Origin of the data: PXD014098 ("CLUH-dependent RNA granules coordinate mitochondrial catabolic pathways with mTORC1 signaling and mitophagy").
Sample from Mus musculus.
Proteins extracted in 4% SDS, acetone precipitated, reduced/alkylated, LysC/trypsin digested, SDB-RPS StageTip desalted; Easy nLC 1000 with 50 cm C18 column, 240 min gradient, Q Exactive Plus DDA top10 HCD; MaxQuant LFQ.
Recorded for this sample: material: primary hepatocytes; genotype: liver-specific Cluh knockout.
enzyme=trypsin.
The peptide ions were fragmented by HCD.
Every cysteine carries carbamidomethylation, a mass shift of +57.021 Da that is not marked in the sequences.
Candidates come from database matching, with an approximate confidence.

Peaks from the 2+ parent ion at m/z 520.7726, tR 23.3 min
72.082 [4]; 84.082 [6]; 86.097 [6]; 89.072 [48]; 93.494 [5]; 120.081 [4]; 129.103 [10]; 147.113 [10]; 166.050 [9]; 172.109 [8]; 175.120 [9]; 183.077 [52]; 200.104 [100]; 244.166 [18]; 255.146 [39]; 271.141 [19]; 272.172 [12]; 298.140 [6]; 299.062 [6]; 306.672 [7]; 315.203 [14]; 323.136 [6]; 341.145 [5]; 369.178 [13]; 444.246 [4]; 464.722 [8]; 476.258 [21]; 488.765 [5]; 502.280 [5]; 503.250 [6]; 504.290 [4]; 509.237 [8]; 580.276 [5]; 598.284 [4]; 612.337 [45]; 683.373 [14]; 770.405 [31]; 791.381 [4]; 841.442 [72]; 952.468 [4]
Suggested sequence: AQASAPAQ[Deamidated]APK (confident, 99%)
PTMs: deamidation on Q8
Precursor mass error: +0.8 ppm
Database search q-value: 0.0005
Protein: Large ribosomal subunit protein eL29 (Rpl29, P47915)
Location: 135-145
Measured neutral mass: 1039.531 Da
Stretches of unproven order: A1-Q2, P6-A7
Labelled peaks:
mz,ion
147.113,y1
244.166,y2
315.203,y3
444.246,y4
612.337,y6
306.672,y6++
683.373,y7
770.405,y8
841.442,y9
200.104,b2
271.141,b3
129.103,y1-H2O
952.468,y10-NH3
183.077,b2-NH3
341.145,b4-NH3
509.237,b6-NH3
580.276,b7-NH3
172.109,a2
298.140,int. PAQ[Deamidated]
369.178,int. APAQ[Deamidated]
84.082,imm. K-NH3